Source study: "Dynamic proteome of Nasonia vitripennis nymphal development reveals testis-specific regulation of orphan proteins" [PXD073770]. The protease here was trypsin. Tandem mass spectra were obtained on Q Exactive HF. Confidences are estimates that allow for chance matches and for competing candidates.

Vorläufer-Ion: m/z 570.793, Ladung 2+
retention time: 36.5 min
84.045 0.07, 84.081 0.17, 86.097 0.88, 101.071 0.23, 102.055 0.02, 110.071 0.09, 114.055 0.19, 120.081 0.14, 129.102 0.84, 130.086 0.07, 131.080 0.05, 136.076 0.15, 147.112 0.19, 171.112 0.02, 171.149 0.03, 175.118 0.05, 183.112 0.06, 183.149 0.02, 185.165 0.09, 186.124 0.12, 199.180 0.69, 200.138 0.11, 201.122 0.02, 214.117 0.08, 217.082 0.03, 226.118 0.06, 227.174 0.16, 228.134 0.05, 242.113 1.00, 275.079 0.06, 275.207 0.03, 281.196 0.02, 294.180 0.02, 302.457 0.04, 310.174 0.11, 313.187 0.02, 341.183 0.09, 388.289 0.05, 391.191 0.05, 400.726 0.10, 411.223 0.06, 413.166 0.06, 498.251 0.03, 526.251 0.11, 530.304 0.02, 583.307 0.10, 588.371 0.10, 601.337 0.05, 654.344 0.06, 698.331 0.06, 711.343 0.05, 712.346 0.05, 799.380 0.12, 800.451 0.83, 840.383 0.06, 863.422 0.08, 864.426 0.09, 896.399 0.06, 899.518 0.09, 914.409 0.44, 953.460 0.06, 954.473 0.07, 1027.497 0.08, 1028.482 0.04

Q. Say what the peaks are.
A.
84.081  K-NH3 immonium
86.097  L/I immonium
129.102  y1-H2O
130.086  y1-NH3
136.076  Y immonium
147.112  y1
199.180  a2
227.174  b2
310.174  y2
391.191  y7-H2O^2
411.223  y3
583.307  y5
698.331  y6
712.346  b7-H2O
799.380  y7
896.399  y8-H2O
914.409  y8
1027.497  y9

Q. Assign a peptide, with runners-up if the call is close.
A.
- LLDTDTATYK: near certain, 99%

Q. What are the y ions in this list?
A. y1, y2, y3, y5, y6, y7, y8 and y9.